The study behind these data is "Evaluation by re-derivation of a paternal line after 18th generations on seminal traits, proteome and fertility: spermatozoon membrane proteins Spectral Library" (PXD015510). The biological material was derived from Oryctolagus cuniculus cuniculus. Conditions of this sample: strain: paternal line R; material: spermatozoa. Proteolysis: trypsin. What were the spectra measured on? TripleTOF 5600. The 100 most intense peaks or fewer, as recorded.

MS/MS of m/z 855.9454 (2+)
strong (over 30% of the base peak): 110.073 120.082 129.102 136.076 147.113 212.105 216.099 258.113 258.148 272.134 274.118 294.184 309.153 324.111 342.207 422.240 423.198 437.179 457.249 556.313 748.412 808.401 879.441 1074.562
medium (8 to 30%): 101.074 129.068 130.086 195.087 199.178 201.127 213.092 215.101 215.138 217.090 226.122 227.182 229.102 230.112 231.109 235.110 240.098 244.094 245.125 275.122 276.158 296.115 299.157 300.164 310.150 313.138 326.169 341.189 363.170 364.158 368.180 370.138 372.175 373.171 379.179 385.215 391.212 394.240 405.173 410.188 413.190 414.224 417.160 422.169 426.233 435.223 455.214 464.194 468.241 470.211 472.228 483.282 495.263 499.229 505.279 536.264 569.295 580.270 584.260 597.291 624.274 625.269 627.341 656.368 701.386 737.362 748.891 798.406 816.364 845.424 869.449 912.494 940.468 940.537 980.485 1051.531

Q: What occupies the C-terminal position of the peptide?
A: Lysine [K].

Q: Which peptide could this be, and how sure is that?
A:
1. TNPPNITQFAAVYFK, probability 99%

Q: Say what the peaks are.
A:
- 120.08: imm(F)
- 129.10: y(1)-H2O+
- 130.09: y(1)-NH3+
- 136.08: imm(Y)
- 147.11: y(1)+
- 216.10: b(2)+
- 294.18: y(2)+
- 457.25: y(3)+
- 556.31: y(4)+
- 627.34: y(5)+
- 748.41: y(13)++
- 1074.56: y(9)+